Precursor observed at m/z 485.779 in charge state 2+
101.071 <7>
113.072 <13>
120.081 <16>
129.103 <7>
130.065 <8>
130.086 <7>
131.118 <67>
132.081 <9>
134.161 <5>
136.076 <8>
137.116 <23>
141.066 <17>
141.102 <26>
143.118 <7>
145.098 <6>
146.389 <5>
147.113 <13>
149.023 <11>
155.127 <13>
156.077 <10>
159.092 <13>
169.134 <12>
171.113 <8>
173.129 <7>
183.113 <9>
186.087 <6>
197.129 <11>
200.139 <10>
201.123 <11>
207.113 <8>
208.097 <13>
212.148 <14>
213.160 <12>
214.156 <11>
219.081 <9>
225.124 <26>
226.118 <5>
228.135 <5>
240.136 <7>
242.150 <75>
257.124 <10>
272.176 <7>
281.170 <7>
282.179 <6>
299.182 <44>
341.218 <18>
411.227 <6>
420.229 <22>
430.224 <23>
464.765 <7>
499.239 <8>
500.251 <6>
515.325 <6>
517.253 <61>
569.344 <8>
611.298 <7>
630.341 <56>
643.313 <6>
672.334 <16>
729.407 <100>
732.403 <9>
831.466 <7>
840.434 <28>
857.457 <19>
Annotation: Imm-Q at 101.071; y1-H2O at 137.116; y1 at 155.127; int LS-CO at 173.129; int LS-H2O at 183.113; int QV-CO at 200.139; int LS at 201.123; y2 at 212.148; int VL at 213.160; a2 at 214.156; int SM at 219.081; b2-NH3 at 225.124; int QV at 228.135; b2 at 242.150; y3-H2O at 281.170; y3 at 299.182; b3 at 341.218; y8-H2O²⁺ at 420.229; y4 at 430.224; y5-H2O at 499.239; y5 at 517.253; y6 at 630.341; y7 at 729.407; y8-NH3 at 840.434; y8 at 857.457
Proposed peptide: IQVLSMSGK(+8) (0.99)
Mods: a heavy SILAC label on K9
Elemental formula: C35[13C]6H75N9[15N]2O13S
Monoisotopic mass: 969.5409 Da
Explained intensity: 60%
Taxon: Homo sapiens
Neutral mass: 969.543 Da
Order not fixed by the main ion series: none

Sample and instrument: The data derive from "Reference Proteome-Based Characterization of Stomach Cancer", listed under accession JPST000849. Species: Homo sapiens. Conditions of this sample: strain: MKN-74; material: cells; health: stomach cancer; fraction: fraction 7. Protein digestion was performed with trypsin. The instrument was Q Exactive, and the fragmentation method was HCD.